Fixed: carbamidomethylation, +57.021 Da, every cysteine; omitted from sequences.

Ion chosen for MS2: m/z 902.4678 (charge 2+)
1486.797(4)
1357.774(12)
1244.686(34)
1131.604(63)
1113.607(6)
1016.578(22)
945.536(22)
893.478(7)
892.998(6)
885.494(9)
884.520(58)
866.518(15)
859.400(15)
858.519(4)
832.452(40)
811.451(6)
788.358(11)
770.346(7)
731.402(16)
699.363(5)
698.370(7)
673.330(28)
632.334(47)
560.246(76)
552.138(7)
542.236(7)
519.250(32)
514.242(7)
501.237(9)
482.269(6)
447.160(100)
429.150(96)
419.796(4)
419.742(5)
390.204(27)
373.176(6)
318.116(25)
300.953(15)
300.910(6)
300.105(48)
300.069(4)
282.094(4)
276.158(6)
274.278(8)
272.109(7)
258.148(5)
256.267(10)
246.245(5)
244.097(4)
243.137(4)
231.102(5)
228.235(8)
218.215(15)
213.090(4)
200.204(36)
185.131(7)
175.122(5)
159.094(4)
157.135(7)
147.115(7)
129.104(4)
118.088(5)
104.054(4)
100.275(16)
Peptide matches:
1) (+27.99)-MGTELLDALTVLENEK: 80%
2) MGT(+27.99)ELLDALTVLENEK: 10%
Protein match: Transcription termination/antitermination protein NusA (nusA, A0A1D2LU93)
Organism: Brochothrix thermosphacta
Assigned peaks, taking the likeliest candidate: 147.115 -> y1, 276.158 -> y2, 390.204 -> y3, 519.250 -> y4, 632.334 -> y5, 731.402 -> y6, 832.452 -> y7, 945.536 -> y8, 1016.578 -> y9, 1131.604 -> y10, 1244.686 -> y11, 1357.774 -> y12, 318.116 -> b3, 447.160 -> b4, 560.246 -> b5, 673.330 -> b6, 788.358 -> b7, 859.400 -> b8, 129.104 -> y1-H2O, 258.148 -> y2-H2O, 373.176 -> y3-NH3, 501.237 -> y4-H2O, 300.105 -> b3-H2O, 429.150 -> b4-H2O, 542.236 -> b5-H2O, 770.346 -> b7-H2O, 157.135 -> internal AL-CO, 185.131 -> internal AL, 213.090 -> internal TE-H2O, 231.102 -> internal TE, 243.137 -> internal EL, 244.097 -> internal EN, 104.054 -> imm(M)

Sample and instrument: Recorded for this sample: material: bacterial cells; medium: meat simulation medium; time: exponential growth phase. The protease used was trypsin. Spectra were acquired by HCD fragmentation; the instrument was Q Exactive HF-X.